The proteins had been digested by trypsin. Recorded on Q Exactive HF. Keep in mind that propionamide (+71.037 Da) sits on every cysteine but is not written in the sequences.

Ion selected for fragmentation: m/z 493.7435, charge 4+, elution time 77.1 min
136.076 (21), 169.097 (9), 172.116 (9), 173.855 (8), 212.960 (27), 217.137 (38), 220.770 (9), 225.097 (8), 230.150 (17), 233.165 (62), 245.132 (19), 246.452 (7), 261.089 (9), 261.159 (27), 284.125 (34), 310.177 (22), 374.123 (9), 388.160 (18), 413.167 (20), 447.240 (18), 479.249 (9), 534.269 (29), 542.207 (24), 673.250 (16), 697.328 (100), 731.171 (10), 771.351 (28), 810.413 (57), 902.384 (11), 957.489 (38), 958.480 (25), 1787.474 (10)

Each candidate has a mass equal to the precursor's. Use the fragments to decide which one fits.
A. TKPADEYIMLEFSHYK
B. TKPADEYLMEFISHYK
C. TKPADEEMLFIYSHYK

C
b and y ions matched: 4 for A, 4 for B and 10 for C.

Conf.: 99%
Fragment annotation:
136.08,imm. Y
169.10,internal-PA
217.14,internal-ML-CO
225.10,internal-SH
230.15,b2
233.17,internal-LF-CO
245.13,internal-ML
261.09,internal-EM
261.16,internal-LF
284.13,internal-PAD
310.18,y2
388.16,internal-YSH
413.17,internal-PADE
447.24,y3
479.25,y7++
534.27,y4
542.21,internal-PADEE
673.25,internal-PADEEM
697.33,y5
771.35,b7
810.41,y6
902.38,b8
957.49,y7